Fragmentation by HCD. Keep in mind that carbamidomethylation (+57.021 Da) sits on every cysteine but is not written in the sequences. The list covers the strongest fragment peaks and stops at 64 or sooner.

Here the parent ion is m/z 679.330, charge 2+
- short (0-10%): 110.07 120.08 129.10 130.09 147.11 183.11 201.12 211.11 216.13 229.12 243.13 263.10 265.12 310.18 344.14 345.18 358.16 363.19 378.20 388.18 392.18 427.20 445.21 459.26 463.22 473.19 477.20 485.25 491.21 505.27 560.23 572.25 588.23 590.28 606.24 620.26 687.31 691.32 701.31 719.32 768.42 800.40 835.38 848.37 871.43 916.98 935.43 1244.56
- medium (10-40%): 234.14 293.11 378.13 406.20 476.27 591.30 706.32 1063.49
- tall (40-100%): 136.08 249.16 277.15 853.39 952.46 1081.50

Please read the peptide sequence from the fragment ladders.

Precursor (2+) at m/z 679.330: neutral mass 1356.645 Da.

Beginning at water plus a proton (19.018), read the y ions from the C-terminus:
y1 147.11: +128.09 = K
y2 234.14: +87.03 = S
y3 363.19: +129.05 = E
y4 476.27: +113.08 = L/I
y5 591.30: +115.03 = D
y6 706.32: +115.02 = D
y7 853.39: +147.07 = F
y8 952.46: +99.07 = V
y9 1081.50: +129.04 = E
y10 1244.56: +163.06 = Y
Taking the last y ion from MH+ leaves 113.09 = L/I

b-ion ladder, read starting at the N-terminus, from a single proton (1.007):
b2 277.15: +276.14 = possibly L/I + Y
b3 406.20: +129.05 = E
b4 505.27: +99.07 = V

The match is LYEVFDDLESK (calculated mass 1356.645 Da). Note that the steps do not separate L from I.

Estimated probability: 0.99
Annotated peaks:
  147.11 y1 +K
  234.14 y2 +S
  363.19 y3 +E
  476.27 y4 +L
  591.30 y5 +D
  706.32 y6 +D
  853.39 y7 +F
  427.20 y7++
  952.46 y8 +V
  1081.50 y9 +E
  1244.56 y10 +Y
  277.15 b2 +LY
  406.20 b3 +E
  505.27 b4 +V
  129.10 y1-H2O
  130.09 y1-NH3
  216.13 y2-H2O
  345.18 y3-H2O
  835.38 y7-H2O
  935.43 y8-NH3
  1063.49 y9-H2O
  388.18 b3-H2O
  249.16 a2
  378.20 a3
  201.12 int(EV-CO)
  211.11 int(EV-H2O)
  229.12 int(EV)
  243.13 int(LE)
  263.10 int(FD)
  265.12 int(YE-CO)
  293.11 int(YE)
  344.14 int(DDL)
  378.13 int(FDD)
  392.18 int(YEV)
  477.20 int(VFDD)
  491.21 int(EVFD)
  120.08 imm F
  136.08 imm Y